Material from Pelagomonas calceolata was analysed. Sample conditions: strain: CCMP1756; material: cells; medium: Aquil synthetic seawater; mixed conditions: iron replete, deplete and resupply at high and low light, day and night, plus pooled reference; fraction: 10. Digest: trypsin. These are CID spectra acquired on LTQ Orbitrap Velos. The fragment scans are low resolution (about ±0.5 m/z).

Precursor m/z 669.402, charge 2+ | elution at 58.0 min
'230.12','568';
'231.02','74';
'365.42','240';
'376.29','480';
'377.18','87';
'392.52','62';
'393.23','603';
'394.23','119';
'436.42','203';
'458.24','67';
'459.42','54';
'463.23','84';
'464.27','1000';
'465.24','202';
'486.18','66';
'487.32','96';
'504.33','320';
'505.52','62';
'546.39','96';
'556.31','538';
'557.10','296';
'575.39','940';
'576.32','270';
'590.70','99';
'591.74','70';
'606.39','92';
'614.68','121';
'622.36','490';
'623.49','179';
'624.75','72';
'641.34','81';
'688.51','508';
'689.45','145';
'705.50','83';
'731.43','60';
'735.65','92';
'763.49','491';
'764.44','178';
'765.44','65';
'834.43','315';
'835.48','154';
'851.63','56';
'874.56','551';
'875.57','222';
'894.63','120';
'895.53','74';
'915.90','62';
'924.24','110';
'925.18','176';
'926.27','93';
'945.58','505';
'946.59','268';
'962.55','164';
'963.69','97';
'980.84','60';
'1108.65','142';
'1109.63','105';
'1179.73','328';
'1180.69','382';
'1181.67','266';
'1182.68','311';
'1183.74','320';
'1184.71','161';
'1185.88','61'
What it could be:
1. (+229.16)-YAWIAQK(+229.16), near certain
Modified residues: a TMT 6/10/11-plex tag on the N-terminus and a TMT 6/10/11-plex tag on K7 | Calculated monoisotopic mass: 1336.7909 Da | Intensity explained: 59% | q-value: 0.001 | Organism: Pelagomonas calceolata | Observed mass: 1336.789 Da
Fragment matches:
'230.12','568' [?];
'231.02','74' [?];
'365.42','240' [?];
'376.29','480' [y1+];
'377.18','87' [y1+ isotope];
'392.52','62' [?];
'393.23','603' [b1+];
'394.23','119' [b1+ isotope];
'436.42','203' [a2+];
'458.24','67' [?];
'459.42','54' [?];
'463.23','84' [?];
'464.27','1000' [b2+];
'465.24','202' [b2+ isotope];
'486.18','66' [?];
'487.32','96' [y2-NH3+];
'504.33','320' [y2+];
'505.52','62' [y2+ isotope];
'546.39','96' [?];
'556.31','538' [?];
'557.10','296' [?];
'575.39','940' [y3+];
'576.32','270' [y3+ isotope];
'590.70','99' [?];
'591.74','70' [?];
'606.39','92' [?];
'614.68','121' [?];
'622.36','490' [a3+];
'623.49','179' [?];
'624.75','72' [?];
'641.34','81' [?];
'688.51','508' [y4+];
'689.45','145' [y4+ isotope];
'705.50','83' [?];
'731.43','60' [?];
'735.65','92' [?];
'763.49','491' [b4+];
'764.44','178' [b4+ isotope];
'765.44','65' [?];
'834.43','315' [b5+];
'835.48','154' [b5+ isotope];
'851.63','56' [?];
'874.56','551' [y5+];
'875.57','222' [y5+ isotope];
'894.63','120' [?];
'895.53','74' [?];
'915.90','62' [?];
'924.24','110' [?];
'925.18','176' [?];
'926.27','93' [?];
'945.58','505' [y6+];
'946.59','268' [y6+ isotope];
'962.55','164' [b6+];
'963.69','97' [b6+ isotope];
'980.84','60' [?];
'1108.65','142' [?];
'1109.63','105' [?];
'1179.73','328' [?];
'1180.69','382' [?];
'1181.67','266' [?];
'1182.68','311' [?];
'1183.74','320' [?];
'1184.71','161' [?];
'1185.88','61' [?]